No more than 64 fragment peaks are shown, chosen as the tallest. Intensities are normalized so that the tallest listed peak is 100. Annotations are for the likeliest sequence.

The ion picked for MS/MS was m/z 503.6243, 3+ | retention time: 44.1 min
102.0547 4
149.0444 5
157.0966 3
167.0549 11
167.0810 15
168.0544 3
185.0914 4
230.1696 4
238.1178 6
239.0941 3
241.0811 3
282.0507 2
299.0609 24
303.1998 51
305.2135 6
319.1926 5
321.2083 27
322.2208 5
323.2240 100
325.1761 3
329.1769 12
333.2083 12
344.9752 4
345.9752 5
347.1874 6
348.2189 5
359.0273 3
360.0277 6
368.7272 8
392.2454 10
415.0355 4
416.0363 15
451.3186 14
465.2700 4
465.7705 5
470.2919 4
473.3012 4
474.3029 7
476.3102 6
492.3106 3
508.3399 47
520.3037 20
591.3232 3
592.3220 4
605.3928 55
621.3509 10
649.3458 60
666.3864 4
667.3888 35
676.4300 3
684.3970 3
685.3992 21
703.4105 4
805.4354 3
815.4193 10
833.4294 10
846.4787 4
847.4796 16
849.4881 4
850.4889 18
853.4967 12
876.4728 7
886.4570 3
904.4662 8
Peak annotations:
  451.3186 y1
  508.3399 y2
  605.3928 y3
  303.1998 y3++
  676.4300 y4
  392.2454 b1
  520.3037 b2
  649.3458 b3
  833.4294 b5
  904.4662 b6
  815.4193 b5-H2O
  886.4570 b6-H2O
  492.3106 a2
  621.3509 a3
  805.4354 a5
  876.4728 a6
  102.0547 E immonium
  305.2135 cleaved tag
Best match: (tmtpro)-SQEPSAPGK(tmtpro) [0.99]
Chemical formula: C53[13C]14H111N13[15N]4O21
Calculated monoisotopic mass: 1507.8492 Da
Matched intensity: 41%
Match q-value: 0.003
Measured neutral mass: 1507.851 Da

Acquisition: The sample: fraction: 1. The protease used was trypsin. The technique used to fragment the peptides was HCD.